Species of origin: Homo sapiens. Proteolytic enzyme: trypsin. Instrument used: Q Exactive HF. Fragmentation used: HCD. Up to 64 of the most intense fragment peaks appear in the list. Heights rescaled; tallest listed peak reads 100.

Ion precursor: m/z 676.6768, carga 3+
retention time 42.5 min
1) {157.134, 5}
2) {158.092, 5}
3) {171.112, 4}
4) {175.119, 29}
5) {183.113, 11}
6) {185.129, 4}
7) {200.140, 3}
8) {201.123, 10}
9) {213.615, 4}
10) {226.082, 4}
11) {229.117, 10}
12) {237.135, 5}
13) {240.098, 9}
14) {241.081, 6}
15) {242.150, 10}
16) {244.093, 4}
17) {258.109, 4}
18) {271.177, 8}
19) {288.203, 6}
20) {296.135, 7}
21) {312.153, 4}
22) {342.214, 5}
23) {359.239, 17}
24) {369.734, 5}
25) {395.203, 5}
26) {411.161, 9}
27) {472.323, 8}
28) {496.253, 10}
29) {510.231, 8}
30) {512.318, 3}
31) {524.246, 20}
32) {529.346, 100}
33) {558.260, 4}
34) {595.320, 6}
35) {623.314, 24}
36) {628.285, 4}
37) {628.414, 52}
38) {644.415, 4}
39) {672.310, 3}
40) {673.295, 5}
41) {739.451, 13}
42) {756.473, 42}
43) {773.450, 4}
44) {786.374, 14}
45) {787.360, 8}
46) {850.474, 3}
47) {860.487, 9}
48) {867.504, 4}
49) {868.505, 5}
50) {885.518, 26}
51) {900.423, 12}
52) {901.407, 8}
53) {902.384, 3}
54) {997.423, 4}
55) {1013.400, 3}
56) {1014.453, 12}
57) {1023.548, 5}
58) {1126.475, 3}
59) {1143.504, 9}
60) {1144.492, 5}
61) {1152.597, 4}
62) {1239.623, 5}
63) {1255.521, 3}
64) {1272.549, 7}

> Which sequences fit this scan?
IDSAHVYNNEEQVGLAIR (0.99)

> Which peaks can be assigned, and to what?
- y1+ +R, 175.119
- y2+ +I, 288.203
- y3+ +A, 359.239
- y4+ +L, 472.323
- y5+ +G, 529.346
- y6+ +V, 628.414
- y7+ +Q, 756.473
- y8+ +E, 885.518
- b2+ +ID, 229.117
- b5+ +SAH, 524.246
- b6+ +V, 623.314
- b7+ +Y, 786.374
- b8+ +N, 900.423
- b10+ +NE, 1143.504
- b11+ +E, 1272.549
- y1-NH3+, 158.092
- y2-NH3+, 271.177
- y3-NH3+, 342.214
- y5-NH3+, 512.318
- y7-NH3+, 739.451
- y8-H2O+, 867.504
- b10-NH3+, 1126.475
- b11-NH3+, 1255.521
- a2+, 201.123
- a5+, 496.253
- a6+, 595.320
- internal-LA-CO, 157.134
- internal-GL, 171.112
- internal-LA, 185.129
- internal-NE-H2O, 226.082
- internal-HV, 237.135
- internal-EQ-H2O, 240.098
- internal-GLA, 242.150
- internal-NE, 244.093
- internal-EQ, 258.109
- internal-SAH, 296.135
- internal-SAHV, 395.203
- internal-DSAH, 411.161